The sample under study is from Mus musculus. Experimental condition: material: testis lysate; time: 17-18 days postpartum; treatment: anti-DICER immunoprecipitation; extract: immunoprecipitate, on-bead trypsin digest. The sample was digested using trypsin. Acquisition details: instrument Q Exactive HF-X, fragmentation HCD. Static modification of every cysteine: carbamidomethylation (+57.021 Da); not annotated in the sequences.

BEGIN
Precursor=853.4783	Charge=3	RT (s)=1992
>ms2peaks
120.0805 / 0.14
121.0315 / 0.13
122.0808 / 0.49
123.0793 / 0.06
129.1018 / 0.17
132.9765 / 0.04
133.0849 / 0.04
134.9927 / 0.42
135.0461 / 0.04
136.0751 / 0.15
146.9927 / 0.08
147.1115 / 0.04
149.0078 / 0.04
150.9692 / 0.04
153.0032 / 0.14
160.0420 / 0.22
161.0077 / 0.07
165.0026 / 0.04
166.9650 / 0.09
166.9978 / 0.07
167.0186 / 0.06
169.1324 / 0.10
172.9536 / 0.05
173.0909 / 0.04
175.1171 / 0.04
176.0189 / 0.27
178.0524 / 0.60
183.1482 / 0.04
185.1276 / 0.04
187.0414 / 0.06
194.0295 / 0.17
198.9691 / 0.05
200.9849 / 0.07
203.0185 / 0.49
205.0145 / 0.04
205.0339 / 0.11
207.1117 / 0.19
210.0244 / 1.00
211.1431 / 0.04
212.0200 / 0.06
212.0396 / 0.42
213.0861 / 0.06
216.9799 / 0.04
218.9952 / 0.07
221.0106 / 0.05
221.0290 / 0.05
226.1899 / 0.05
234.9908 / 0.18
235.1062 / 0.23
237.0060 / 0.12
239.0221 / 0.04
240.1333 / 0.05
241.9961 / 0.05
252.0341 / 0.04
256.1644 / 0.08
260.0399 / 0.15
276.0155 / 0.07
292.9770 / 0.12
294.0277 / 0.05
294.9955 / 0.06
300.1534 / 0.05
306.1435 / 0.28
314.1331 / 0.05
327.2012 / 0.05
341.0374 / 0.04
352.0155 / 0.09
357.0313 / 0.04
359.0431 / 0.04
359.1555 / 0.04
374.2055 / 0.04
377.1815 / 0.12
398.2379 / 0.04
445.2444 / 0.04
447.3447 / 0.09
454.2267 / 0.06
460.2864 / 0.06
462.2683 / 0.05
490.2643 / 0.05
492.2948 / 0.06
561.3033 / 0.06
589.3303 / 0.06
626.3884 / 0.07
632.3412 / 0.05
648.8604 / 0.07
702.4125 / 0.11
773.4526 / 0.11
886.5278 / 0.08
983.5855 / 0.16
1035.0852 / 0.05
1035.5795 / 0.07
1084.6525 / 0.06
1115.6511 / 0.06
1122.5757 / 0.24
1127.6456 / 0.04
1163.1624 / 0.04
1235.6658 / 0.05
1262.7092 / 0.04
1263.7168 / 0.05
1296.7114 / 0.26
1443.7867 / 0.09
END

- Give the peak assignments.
  147.1115 = y1 +K, 460.2864 = y4 +ANK, 589.3303 = y5 +E, 702.4125 = y6 +L, 773.4526 = y7 +A, 886.5278 = y8 +L, 983.5855 = y9 +P, 492.2948 = y9++, 1296.7114 = y12 +PDT, 648.8604 = y12++, 1443.7867 = y13 +F, 1035.0852 = y19++, 235.1062 = b2 +AY, 306.1435 = b3 +A, 377.1815 = b4 +A, 490.2643 = b5 +L, 561.3033 = b6 +A, 632.3412 = b7 +A, 1115.6511 = b11, 1262.7092 = b12 +F, 129.1018 = y1-H2O, 1235.6658 = y23-NH3++, 207.1117 = a2, 462.2683 = a5, 256.1644 = int AAL, 314.1331 = int PDT, 327.2012 = int AALA, 120.0805 = imm. F, 136.0751 = imm. Y, 1035.5795 = y19++ isotope, 1263.7168 = b12 isotope

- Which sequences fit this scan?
  AYAALAALEKLFPDTPLALEANKK (99%)